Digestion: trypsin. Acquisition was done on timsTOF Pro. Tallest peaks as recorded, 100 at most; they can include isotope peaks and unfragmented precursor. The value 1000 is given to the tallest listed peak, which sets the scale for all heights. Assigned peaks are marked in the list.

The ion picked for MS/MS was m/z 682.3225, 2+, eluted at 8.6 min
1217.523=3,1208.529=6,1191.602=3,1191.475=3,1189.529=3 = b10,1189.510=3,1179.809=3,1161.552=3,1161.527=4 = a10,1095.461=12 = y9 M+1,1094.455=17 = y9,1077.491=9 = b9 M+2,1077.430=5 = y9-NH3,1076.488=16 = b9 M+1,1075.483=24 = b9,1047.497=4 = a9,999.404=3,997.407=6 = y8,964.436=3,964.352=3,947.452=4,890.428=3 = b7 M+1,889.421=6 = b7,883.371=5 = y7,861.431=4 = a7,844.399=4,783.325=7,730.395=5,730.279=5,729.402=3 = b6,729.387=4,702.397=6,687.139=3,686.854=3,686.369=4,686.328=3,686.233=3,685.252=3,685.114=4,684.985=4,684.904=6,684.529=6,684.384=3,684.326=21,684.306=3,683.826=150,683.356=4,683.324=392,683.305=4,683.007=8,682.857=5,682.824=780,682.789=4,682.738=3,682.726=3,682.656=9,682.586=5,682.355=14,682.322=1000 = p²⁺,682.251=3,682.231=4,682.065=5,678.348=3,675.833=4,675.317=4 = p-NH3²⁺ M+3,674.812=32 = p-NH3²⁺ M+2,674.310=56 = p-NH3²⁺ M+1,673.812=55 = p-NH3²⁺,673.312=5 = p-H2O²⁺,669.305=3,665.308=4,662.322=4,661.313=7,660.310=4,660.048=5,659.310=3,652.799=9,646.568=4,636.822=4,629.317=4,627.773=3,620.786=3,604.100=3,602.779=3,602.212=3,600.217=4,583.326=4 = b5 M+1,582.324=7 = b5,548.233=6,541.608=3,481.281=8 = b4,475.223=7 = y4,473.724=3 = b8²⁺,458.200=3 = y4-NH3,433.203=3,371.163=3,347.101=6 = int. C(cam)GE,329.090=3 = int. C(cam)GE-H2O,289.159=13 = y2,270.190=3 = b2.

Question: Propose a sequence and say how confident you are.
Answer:
1. RLPNTFC(cam)GENR [99%]

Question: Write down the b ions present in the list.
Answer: b2, b4, b5, b6, b7, b8, b9 and b10.

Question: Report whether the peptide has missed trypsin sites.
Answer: The enzyme failed to cut after R1, giving a count of 1.